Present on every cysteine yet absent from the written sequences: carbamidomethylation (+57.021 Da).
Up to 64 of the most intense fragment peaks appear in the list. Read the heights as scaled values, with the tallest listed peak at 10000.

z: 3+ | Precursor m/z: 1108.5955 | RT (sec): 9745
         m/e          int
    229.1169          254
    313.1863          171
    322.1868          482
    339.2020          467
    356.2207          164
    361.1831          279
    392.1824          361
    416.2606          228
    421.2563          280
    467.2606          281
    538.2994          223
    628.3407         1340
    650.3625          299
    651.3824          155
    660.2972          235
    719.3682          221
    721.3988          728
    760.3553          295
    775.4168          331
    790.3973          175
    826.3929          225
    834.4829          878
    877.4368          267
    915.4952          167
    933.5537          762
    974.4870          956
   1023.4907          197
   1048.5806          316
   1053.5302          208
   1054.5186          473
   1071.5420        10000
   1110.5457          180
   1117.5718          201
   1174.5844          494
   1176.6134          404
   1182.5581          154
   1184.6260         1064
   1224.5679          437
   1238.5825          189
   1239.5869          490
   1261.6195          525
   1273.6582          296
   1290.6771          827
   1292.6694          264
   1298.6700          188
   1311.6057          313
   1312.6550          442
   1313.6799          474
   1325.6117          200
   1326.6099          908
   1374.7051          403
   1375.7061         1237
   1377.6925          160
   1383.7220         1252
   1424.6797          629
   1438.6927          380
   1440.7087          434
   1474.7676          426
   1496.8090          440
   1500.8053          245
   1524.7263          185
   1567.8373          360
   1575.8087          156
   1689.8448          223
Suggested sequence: ALHVTQALVDQNPLQQAIAQLPPSASSEAVAR
Match probability: 0.99
PTMs: none | Explained intensity: 62% | Bonds covered: 19 of 31 | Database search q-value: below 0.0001 | Protein match: Mitochondrial proton/calcium exchanger protein (A0A5K4F3M2) | Protein's organism: Schistosoma mansoni | Measured neutral mass: 3322.765 Da
Fragment ions:
| m/z | ion |
|---|---|
| 313.1863 | internal QAL |
| 322.1868 | b3 |
| 339.2020 | internal PLQ |
| 416.2606 | y4 |
| 421.2563 | b4 |
| 467.2606 | internal PLQQ |
| 538.2994 | internal PLQQA |
| 650.3625 | b6 |
| 651.3824 | internal PLQQAI |
| 719.3682 | y7 |
| 721.3988 | b7 |
| 775.4168 | y16-H2O^2 |
| 790.3973 | y8 |
| 834.4829 | b8 |
| 877.4368 | y9 |
| 933.5537 | b9 |
| 974.4870 | y10 |
| 1048.5806 | b10 |
| 1053.5302 | y11-H2O |
| 1054.5186 | y11-NH3 |
| 1071.5420 | y11 |
| 1184.6260 | y12 |
| 1273.6582 | b12-NH3 |
| 1290.6771 | b12 |
| 1383.7220 | y14 |
| 1496.8090 | y15 |
| 1500.8053 | b14 |
| 1567.8373 | y16 |
Probably mixed in: DLYANTVLSGGTTM[+15.9949]FPGIADR (2+), giving b2 229.1169, y3 361.1831, b3 392.1824, y6 628.3407, y9 1023.4907, y12 1238.5825, y13 1325.6117, y14 1438.6927

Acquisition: The sample originates from Schistosoma mansoni. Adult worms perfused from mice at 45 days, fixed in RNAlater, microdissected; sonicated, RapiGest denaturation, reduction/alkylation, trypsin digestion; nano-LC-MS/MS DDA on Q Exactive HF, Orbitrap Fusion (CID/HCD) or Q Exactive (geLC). Enzymatic digestion was performed using trypsin.